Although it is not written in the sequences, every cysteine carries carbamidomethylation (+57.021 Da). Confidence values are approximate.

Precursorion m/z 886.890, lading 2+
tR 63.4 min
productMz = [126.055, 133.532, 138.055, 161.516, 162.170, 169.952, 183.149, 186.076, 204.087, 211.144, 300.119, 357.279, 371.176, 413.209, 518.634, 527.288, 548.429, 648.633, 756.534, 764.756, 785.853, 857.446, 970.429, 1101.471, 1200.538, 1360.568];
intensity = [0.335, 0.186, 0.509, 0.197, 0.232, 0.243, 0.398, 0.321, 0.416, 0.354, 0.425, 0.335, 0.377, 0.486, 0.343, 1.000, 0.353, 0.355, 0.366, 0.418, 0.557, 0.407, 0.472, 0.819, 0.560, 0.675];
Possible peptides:
1. SDPLCVMYTQGMENK: 0.90
Chemical formula: C73H117N19O26S3
Matched intensity: 35%
Backbone bonds with an ion: 6 of 14
Source protein: Copine-5 (Cpne5, Q8JZW4)
Protein's organism: Mus musculus
Measured neutral mass: 1771.765 Da
Fragment ions:
300.119  b3
371.176  PLC internal
785.853  y13^2
970.429  y8
1101.471  y9
1200.538  y10
1360.568  y11

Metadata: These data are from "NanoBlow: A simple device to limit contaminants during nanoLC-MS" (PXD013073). This sample is of Mus musculus origin. Sample conditions: material: brain tryptic digest; dose: 100 ng peptide injected. Enzyme used for proteolysis: trypsin. The peptide ions were fragmented by HCD; the mass spectrometer was Q Exactive.